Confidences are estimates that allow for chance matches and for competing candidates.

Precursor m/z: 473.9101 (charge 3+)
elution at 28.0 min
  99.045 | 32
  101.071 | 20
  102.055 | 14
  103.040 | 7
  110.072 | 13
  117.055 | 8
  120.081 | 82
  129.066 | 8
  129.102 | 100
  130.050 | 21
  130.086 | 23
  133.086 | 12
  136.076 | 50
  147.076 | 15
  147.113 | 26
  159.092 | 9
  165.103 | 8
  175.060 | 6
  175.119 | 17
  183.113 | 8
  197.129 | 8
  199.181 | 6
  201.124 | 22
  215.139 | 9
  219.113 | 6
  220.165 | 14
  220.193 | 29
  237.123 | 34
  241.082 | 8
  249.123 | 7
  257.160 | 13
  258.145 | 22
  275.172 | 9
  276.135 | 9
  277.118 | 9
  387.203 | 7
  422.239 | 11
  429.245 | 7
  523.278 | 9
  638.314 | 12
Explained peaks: y1 +K (147.113), y2 +Q (275.172), y3 +F (422.239), y5 +DT (638.314), y1-18 (129.102), y1-17 (130.086), y2-18 (257.160), y2-17 (258.145), a2 (237.123), imm(Q) (101.071), imm(E) (102.055), imm(F) (120.081), imm(Y) (136.076)
Assignment: TYKFELDTFQK - 0.99
Precursor error: +0.2 ppm
Matched intensity: 57%
Cleavages seen: 4 of 10
Taxon: Plasmodium falciparum
Observed mass: 1418.708 Da

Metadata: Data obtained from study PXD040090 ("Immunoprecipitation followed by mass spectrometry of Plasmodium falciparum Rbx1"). Organism(s): Plasmodium falciparum 3D7. Experimental condition: genotype: episomal PfRbx1-myc expression; treatment: Myc-Trap immunoprecipitation; extract: anti-Myc immunoprecipitate eluate. The peptides result from digestion with trypsin. MS instrument: Q Exactive HF | fragmentation: HCD.